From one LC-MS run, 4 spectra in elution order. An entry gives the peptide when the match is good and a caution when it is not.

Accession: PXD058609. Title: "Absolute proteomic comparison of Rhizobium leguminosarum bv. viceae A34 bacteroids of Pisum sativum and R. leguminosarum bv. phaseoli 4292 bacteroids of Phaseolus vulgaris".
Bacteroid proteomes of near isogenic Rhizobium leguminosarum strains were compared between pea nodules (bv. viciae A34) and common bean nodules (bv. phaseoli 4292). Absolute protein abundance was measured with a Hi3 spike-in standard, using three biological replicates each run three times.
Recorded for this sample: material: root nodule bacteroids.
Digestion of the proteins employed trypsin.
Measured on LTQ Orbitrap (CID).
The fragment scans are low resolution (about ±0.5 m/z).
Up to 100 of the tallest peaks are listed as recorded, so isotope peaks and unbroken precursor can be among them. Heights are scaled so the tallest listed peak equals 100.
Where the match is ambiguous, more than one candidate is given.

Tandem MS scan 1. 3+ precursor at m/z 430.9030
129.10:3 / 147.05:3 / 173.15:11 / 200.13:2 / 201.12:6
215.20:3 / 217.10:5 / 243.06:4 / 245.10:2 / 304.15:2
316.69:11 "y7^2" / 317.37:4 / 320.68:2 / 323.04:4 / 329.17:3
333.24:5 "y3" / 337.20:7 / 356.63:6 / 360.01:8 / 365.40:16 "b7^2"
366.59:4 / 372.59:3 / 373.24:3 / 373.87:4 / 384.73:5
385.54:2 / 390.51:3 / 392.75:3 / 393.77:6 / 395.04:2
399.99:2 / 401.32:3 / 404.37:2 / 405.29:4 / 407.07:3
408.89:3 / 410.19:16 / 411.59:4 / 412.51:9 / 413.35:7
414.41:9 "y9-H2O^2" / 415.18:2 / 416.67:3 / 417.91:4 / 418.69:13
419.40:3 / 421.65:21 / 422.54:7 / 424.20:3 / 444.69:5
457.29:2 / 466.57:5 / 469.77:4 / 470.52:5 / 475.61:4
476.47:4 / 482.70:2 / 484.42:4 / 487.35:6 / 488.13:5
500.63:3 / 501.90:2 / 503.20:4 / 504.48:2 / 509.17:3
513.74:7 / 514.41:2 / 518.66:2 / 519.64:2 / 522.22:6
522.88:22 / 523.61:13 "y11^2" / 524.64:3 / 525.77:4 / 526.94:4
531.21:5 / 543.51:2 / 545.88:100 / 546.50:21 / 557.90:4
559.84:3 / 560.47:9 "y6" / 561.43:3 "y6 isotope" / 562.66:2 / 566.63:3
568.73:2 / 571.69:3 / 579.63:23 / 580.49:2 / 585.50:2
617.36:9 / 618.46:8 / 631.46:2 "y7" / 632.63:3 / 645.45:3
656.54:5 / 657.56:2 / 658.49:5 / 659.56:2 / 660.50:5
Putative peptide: RSAEVDAGGISVK as its M+2 isotope (prob. 99%)
Mods: none | Molecular formula: C53H93N17O20 | Calculated mass: 1287.6783 Da | Organism: Rhizobium leguminosarum | Measured neutral mass: 1289.687 Da (M+2 peak) | Order not shown by the fragments: R1-S2, A3-D6, G8-I10, S11-K13

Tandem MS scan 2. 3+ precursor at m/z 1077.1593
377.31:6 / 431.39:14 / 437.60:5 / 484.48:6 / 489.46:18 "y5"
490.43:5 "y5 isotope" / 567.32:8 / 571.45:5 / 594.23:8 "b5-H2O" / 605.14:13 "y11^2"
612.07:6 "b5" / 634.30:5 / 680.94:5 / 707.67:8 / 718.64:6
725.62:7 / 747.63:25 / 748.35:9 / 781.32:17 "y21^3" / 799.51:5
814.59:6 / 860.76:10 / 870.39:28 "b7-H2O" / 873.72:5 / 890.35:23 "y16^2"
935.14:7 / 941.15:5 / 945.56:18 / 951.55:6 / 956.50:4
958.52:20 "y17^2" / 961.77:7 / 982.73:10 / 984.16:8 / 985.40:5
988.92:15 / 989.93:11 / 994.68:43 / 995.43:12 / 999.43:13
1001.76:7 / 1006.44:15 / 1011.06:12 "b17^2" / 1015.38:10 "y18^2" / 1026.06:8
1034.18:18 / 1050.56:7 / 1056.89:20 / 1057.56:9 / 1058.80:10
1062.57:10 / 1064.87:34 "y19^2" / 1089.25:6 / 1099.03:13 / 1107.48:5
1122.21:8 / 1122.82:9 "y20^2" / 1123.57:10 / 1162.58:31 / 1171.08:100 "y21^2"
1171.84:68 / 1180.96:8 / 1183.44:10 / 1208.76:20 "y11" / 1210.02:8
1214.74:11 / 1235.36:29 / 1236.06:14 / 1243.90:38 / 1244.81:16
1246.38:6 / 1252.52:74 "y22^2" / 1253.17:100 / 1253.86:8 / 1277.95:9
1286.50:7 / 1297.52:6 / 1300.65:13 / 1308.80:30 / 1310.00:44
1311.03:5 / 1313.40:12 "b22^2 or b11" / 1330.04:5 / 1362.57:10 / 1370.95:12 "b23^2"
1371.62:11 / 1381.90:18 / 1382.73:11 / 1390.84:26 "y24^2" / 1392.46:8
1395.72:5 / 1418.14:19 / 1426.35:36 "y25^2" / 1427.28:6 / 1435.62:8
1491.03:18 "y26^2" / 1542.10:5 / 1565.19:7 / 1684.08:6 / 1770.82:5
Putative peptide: TFEAYIYPDVNHGFHNDSTPRYDEAAAK as its M+1 isotope (prob. 30%) or TFEAYIYPDVNHGFHN[Deamidated]DSTPRYDEAAAK (prob. 10%) or TFEAYIYPDVN[Deamidated]HGFHNDSTPRYDEAAAK (prob. 5%)
Measured neutral mass: 3228.456 Da (M+1 peak)

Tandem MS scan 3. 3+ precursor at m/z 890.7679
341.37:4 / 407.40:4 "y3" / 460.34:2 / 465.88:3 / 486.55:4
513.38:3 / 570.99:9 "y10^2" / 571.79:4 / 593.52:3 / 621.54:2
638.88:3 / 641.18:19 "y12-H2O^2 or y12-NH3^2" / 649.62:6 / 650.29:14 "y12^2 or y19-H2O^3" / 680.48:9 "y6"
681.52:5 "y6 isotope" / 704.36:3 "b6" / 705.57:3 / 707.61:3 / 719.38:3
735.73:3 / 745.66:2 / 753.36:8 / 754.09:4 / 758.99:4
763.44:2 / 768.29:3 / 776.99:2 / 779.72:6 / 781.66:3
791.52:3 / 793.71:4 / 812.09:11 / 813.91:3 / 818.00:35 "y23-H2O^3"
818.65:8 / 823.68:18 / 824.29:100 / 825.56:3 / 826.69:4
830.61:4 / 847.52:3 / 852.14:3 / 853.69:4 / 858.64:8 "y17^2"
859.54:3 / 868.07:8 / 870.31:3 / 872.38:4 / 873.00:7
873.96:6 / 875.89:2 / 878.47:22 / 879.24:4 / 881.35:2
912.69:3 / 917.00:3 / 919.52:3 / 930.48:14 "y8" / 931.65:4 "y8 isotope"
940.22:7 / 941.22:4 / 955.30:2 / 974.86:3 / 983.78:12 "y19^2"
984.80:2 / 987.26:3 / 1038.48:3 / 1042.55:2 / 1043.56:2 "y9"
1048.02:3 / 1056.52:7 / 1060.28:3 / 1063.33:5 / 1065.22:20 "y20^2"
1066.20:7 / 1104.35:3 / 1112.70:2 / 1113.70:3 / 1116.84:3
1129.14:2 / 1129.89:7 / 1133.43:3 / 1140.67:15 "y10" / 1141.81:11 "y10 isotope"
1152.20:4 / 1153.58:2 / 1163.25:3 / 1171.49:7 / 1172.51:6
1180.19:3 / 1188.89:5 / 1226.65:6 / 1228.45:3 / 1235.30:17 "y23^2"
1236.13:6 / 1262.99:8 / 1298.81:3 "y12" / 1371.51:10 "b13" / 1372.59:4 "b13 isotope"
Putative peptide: AEPDKYSYASSGN[Deamidated]GTPLHLSGELFK as its M+1 isotope (prob. 90%)
Mods: deamidation on N13 | Molecular formula: C119H177N29O41 | Calculated mass: 2668.2657 Da | Measured neutral mass: 2669.282 Da (M+1 peak) | Order not shown by the fragments: A1-E2, P3-K5, S7-Y8, A9-N13, G14-T15, H18-L19, S20-E22, L23-K25

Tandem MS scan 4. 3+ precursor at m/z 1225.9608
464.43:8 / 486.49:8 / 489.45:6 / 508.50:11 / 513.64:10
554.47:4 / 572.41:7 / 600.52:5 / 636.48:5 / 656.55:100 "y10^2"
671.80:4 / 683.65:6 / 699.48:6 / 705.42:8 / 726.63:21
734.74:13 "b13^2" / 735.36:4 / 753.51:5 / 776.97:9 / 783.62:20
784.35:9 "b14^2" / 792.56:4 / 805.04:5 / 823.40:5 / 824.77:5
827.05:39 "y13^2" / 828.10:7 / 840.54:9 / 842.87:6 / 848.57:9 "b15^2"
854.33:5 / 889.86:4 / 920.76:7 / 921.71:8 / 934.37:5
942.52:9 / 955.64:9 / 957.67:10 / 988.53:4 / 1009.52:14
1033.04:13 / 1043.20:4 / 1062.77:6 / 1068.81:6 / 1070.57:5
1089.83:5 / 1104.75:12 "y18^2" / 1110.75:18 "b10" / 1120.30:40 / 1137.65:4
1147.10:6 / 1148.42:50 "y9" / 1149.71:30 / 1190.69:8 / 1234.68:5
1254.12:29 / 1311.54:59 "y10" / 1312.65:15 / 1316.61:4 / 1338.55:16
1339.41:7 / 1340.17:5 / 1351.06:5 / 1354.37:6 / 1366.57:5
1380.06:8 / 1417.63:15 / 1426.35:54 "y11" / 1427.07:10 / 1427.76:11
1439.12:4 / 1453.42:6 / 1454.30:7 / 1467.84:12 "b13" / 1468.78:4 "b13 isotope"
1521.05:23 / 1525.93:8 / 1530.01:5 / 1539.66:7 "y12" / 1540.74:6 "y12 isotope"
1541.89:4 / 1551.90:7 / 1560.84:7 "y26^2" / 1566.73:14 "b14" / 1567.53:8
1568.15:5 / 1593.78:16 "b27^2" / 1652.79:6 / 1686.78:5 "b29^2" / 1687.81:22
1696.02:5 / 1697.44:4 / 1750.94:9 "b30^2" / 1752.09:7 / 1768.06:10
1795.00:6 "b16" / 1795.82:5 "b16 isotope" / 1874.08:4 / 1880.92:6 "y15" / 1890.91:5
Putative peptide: WIAAIAAERQDIEVEVLDLLDYPMHFFGEQR as its M+1 isotope (prob. 99%)
Mods: none | Molecular formula: C168H252N42O49S | Calculated mass: 3673.8239 Da | Measured neutral mass: 3674.861 Da (M+1 peak) | Order not shown by the fragments: W1-I5, A6-Q10, D11-E13, L17-D18, P23-F27, G28-E29